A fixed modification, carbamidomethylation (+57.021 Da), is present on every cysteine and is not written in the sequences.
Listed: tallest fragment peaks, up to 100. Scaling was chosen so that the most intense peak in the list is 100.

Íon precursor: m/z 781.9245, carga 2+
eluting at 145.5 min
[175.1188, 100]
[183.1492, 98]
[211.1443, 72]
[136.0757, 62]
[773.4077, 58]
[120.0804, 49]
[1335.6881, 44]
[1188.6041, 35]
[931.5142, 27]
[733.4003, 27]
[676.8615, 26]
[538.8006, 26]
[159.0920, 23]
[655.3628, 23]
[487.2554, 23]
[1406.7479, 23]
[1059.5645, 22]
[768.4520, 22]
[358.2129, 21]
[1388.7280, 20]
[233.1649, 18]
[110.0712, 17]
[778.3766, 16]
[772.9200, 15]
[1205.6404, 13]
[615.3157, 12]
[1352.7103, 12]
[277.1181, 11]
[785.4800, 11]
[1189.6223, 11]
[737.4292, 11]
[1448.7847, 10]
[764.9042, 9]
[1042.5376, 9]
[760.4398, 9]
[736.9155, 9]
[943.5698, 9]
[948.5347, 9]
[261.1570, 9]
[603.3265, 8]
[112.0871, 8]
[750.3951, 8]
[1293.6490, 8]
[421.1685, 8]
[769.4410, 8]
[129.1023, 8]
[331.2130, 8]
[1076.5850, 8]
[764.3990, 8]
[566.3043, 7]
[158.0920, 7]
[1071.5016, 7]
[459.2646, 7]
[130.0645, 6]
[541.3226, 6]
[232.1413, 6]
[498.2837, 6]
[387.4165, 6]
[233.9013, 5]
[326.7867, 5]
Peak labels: 112.0871 -> imm. R-NH3, 120.0804 -> imm. F, 136.0757 -> imm. Y, 158.0920 -> y1-NH3, 175.1188 -> y1, 183.1492 -> a2, 211.1443 -> b2, 277.1181 -> internal FE, 358.2129 -> b3, 487.2554 -> b4, 538.8006 -> y8++, 541.3226 -> y4-NH3, 603.3265 -> y9++, 615.3157 -> b5, 655.3628 -> y5-NH3, 676.8615 -> y10++, 733.4003 -> y11++, 768.4520 -> y6-NH3, 772.9200 -> prec-H2O++, 773.4077 -> prec-NH3++, 778.3766 -> b6, 785.4800 -> y6, 931.5142 -> y7-NH3, 948.5347 -> y7, 1059.5645 -> y8-NH3, 1076.5850 -> y8, 1188.6041 -> y9-NH3, 1205.6404 -> y9, 1335.6881 -> y10-NH3, 1352.7103 -> y10, 1388.7280 -> b11, 1448.7847 -> y11-NH3
Rank 1: PLFEQYINNLRR
Chance of being right: 99%
Modifications: none
Theoretical neutral mass: 1561.8365 Da
Mass error: -1.3 ppm
Intensity explained: 77%
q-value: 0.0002
Measured neutral mass: 1561.834 Da

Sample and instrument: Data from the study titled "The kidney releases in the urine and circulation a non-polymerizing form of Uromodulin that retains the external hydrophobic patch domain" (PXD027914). Material from Homo sapiens was analysed. Sample conditions: material: urine; method: Orbitrap Exploris 480, FAIMS 3 compensation voltages, 180 min gradient. Digest: trypsin. Fragmentation technique: HCD.